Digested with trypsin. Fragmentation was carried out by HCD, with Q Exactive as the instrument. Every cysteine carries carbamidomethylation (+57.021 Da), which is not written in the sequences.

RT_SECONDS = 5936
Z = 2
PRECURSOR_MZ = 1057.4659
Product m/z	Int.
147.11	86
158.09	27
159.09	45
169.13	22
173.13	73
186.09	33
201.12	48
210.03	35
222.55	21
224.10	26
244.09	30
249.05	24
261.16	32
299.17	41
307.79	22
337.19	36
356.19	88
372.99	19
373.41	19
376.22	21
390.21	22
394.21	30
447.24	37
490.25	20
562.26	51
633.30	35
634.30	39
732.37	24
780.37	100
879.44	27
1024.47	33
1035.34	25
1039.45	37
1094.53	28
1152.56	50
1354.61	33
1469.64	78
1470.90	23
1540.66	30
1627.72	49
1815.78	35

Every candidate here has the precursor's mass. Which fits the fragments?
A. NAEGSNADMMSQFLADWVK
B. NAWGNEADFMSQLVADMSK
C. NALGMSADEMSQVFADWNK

The answer is C, NALGMSADEMSQVFADWNK.

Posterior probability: 99%
Peak labels: 147.11 [y1], 261.16 [y2], 447.24 [y3], 562.26 [y4], 633.30 [y5], 780.37 [y6], 879.44 [y7], 1094.53 [y9], 1354.61 [y11], 1469.64 [y12], 1540.66 [y13], 1627.72 [y14], 1815.78 [y16], 186.09 [b2], 299.17 [b3], 356.19 [b4], 158.09 [a2], 159.09 [imm W]